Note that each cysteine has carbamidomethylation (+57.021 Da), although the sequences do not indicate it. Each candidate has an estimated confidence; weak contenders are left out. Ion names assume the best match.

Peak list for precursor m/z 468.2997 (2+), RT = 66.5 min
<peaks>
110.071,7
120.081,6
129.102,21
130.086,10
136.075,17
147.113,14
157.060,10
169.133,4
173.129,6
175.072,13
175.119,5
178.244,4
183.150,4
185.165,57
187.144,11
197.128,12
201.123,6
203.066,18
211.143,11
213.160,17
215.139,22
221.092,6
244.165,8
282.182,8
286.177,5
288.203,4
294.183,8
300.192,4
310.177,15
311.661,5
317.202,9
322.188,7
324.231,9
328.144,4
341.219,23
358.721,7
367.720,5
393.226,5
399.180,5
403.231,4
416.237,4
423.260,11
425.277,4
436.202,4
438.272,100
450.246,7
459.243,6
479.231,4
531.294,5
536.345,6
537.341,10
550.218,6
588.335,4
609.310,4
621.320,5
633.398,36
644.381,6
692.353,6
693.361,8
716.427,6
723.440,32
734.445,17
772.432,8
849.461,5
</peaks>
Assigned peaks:
147.11 → y1
244.17 → y2
341.22 → y3
438.27 → y4
537.34 → y5
723.44 → y7
213.16 → b2
300.19 → b3
129.10 → y1-H2O
130.09 → y1-NH3
282.18 → b3-H2O
185.17 → a2
286.18 → internal-SVV
294.18 → internal-VPP
Candidate: VLSVVPPPK - firm, 99%
Modifications: none | Elemental formula: C45H78N10O11 | Calculated mass: 934.5852 Da | Mass error: -0.3 ppm | Bond coverage: 7 of 8 | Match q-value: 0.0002 | Protein match: Vacuolar protein sorting-associated protein 13 (vps-13a, Q94010) | Protein positions: 2702-2710 | Species: Caenorhabditis elegans | Measured neutral mass: 934.585 Da | Order taken from the database: V1-L2
Probably co-isolated: SDTPLLYK, 2+, precursor 468.76. Ions: b2 203.07, y2 310.18, y3 423.26, y4 536.35, y5 633.40, y6 734.45

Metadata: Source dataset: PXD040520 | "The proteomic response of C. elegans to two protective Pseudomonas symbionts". Derived from Caenorhabditis elegans. Sample details: material: whole body; genotype: wild type; treatment: Escherichia coli OP50 (control); time: 12 h post L4 (young adult); medium: peptone-free medium plates. The proteins were cleaved with trypsin. Which instrument and fragmentation? Orbitrap Fusion Lumos and HCD.